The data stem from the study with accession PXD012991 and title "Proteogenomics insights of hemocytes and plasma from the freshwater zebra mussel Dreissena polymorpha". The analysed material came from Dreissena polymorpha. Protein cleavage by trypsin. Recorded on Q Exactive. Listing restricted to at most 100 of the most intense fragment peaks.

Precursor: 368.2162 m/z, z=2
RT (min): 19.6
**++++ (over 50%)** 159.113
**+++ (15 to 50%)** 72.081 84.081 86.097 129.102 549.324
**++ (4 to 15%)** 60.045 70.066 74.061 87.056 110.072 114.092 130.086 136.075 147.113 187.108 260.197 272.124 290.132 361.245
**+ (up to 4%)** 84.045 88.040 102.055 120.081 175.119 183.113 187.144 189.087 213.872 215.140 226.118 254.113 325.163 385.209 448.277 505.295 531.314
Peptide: SVTSTLK (confidence 99%)
Molecular formula: C31H58N8O12
Share of listed intensity explained: 83%
Protein: Dolichyl-diphosphooligosaccharide--protein glycosyltransferase subunit 2 (DPMN_069810, A0A9D3YZQ2)
Position in protein: 73-79
Organism: Dreissena polymorpha
Stretches of unproven order: S1-V2
What each peak is: 159.113 is a2, 86.097 is imm(L/I), 72.081 is imm(V), 549.324 is y5, 129.102 is y1-H2O, 84.081 is imm(K-NH3), 147.113 is y1, 272.124 is internal TST-H2O, 187.108 is b2, 260.197 is y2, 74.061 is imm(T), 130.086 is y1-NH3, 60.045 is a1, 361.245 is y3, 290.132 is internal TST, 448.277 is y4, 187.144 is internal TL-CO, 189.087 is internal TS, 215.140 is internal TL, 531.314 is y5-H2O